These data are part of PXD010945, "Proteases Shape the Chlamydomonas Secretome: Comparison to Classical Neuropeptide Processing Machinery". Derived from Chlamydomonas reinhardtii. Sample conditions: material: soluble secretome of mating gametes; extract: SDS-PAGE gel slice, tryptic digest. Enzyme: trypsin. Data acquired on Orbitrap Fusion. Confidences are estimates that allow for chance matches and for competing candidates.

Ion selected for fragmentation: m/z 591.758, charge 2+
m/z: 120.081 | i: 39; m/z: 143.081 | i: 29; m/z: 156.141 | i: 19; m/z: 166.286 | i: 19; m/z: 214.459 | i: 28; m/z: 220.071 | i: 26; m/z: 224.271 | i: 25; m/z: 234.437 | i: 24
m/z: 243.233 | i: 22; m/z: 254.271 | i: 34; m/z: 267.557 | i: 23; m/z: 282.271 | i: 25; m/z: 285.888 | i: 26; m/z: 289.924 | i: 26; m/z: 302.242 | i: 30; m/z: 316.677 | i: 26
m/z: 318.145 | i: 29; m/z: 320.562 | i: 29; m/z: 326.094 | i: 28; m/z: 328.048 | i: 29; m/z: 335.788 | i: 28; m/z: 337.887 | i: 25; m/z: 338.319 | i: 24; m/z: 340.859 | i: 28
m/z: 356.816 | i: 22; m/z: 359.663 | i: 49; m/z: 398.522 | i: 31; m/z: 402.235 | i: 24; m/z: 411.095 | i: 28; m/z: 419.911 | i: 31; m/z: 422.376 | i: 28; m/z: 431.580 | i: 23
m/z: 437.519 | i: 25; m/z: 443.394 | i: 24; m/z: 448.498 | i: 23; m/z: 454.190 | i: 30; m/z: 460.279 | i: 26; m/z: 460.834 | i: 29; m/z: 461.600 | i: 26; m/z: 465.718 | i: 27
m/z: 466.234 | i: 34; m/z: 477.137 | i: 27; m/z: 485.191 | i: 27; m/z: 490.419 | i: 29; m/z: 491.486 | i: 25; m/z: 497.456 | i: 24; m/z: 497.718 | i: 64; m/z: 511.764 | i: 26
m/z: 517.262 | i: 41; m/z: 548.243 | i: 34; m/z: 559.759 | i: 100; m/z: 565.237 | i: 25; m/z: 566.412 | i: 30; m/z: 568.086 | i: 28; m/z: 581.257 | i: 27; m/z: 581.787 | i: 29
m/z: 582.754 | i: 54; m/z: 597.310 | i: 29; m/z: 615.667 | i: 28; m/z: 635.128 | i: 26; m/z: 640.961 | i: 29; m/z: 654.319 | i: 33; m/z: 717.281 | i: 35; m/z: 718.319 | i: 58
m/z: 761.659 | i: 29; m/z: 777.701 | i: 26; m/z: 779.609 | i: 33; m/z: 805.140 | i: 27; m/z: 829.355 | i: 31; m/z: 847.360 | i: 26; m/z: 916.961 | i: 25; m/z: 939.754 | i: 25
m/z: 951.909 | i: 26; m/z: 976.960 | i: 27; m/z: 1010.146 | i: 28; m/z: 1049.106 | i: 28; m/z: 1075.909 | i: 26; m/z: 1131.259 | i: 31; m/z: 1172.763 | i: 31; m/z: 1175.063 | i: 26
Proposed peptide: STFEHDAM(ox)TK (99%)
Formula: C49H75N13O19S; Calculated mass: 1181.5023 Da; Intensity explained: 29%; Bonds covered: 6 of 9; Organism: Chlamydomonas reinhardtii
Explained peaks:
immonium F	120.081
b3-H2O	318.145
y6^2	359.663
y4-CH4SO	402.235
y8-CH4SO^2	465.718
y4	466.234
y8^2	497.718
y5-CH4SO	517.262
y9^2	548.243
prec-CH4SO^2	559.759
y5	581.257
prec-H2O^2	582.754
y6-CH4SO	654.319
b6	717.281
y6	718.319
y7-H2O	829.355
y7	847.360